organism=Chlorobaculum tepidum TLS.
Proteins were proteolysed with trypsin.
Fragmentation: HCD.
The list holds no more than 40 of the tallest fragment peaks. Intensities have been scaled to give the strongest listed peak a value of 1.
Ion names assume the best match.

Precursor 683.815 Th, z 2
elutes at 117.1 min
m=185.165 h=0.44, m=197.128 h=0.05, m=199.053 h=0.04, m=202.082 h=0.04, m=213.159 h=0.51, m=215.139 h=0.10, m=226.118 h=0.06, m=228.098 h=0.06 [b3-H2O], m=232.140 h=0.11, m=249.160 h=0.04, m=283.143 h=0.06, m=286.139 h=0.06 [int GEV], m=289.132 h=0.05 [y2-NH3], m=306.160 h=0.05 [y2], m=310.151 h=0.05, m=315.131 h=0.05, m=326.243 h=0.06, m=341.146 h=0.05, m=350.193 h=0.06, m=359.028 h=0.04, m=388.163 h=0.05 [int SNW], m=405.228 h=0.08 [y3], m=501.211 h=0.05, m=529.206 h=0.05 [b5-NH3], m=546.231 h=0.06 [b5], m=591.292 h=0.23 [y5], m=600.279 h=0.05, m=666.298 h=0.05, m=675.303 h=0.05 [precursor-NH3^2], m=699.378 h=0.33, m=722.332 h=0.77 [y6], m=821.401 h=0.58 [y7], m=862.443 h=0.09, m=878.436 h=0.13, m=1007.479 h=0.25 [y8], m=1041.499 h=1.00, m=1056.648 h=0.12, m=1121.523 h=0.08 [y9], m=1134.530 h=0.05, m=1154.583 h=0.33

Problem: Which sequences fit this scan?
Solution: {"ASSNWVMGEVMR": 0.99}

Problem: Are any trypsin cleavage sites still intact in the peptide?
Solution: Zero missed sites.

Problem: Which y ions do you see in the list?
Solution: y2, y3, y5, y6, y7, y8 and y9.